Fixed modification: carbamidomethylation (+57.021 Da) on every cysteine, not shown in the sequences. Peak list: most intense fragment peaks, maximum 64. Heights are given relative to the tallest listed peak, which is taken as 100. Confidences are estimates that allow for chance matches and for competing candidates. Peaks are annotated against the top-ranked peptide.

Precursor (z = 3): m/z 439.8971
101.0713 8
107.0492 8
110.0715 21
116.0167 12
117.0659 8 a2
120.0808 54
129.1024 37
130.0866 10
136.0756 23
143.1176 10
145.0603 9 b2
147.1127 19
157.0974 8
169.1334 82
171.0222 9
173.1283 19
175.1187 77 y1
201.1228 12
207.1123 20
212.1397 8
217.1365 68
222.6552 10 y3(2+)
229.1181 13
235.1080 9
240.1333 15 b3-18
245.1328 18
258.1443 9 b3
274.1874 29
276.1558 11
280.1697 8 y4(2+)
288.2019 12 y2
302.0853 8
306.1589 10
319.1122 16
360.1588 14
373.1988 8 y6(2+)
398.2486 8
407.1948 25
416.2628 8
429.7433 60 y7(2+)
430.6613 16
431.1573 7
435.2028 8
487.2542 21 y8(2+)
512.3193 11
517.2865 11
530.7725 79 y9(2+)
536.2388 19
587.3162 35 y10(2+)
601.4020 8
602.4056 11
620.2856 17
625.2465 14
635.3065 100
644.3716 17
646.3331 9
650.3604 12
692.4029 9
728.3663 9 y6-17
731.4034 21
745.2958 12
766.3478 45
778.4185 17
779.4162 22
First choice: GSLSDLGEDRLR
Reliability: confident, 99%
Mods: none
Elemental formula: C53H92N18O21
Monoisotopic mass: 1316.6684 Da
Precursor error: +0.8 ppm
Bonds covered: 9 of 11
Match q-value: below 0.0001
Source protein: Cardiomyopathy-associated protein 5 (Cmya5, Q70KF4)
Position in protein: 2206-2217
Order not fixed by the main ion series: G1-S2, G7-E8

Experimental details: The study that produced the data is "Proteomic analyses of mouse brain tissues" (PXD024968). Organism: Mus musculus. Digestion was done with trypsin. The instrument was Q Exactive HF, and the fragmentation method was HCD.